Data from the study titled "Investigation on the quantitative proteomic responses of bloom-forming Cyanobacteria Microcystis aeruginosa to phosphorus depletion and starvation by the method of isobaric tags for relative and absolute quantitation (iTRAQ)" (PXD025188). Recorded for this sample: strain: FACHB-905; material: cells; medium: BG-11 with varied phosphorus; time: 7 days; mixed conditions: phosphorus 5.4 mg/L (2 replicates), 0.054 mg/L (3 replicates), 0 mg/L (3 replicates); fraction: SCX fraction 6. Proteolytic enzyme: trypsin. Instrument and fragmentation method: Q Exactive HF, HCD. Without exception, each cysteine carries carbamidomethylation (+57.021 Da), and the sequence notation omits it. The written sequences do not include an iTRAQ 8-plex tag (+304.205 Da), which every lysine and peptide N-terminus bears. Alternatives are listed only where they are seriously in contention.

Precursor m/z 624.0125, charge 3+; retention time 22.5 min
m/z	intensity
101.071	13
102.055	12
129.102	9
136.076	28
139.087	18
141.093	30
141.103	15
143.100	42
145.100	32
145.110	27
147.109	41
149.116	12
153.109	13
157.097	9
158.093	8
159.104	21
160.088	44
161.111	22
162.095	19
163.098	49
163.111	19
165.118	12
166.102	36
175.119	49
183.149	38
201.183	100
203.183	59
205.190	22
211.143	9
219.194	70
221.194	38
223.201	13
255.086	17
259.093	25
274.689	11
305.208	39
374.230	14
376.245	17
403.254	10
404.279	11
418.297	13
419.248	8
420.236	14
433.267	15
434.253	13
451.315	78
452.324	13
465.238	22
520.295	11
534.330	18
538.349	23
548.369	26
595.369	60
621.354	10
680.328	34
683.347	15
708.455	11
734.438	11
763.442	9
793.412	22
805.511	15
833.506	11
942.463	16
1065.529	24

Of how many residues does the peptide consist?
Length: 12 residues.

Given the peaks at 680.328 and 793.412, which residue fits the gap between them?
The residue mass of leucine or isoleucine (L/I) is 113.084, which matches the gap of 113.084.

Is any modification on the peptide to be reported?
No, none to report.

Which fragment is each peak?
{"451.315": "y1", "538.349": "y2", "595.369": "y3", "708.455": "y4", "805.511": "y5", "403.254": "y5 2+", "465.238": "b1", "680.328": "b3", "793.412": "b4", "1065.529": "b7", "101.071": "immonium Q", "305.208": "whole tag"}

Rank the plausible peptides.
CSQLTGNPLGSK
Estimated probability: 99%

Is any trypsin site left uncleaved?
Zero.

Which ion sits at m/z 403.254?
The peak at m/z 403.254 comes from y5 2+, that is, the last 5 residues (PLGSK), charge 2+.

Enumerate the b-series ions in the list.
b1, b3, b4 and b7.

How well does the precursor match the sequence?
theoretical_mz=624.0153; error=-4.4 ppm.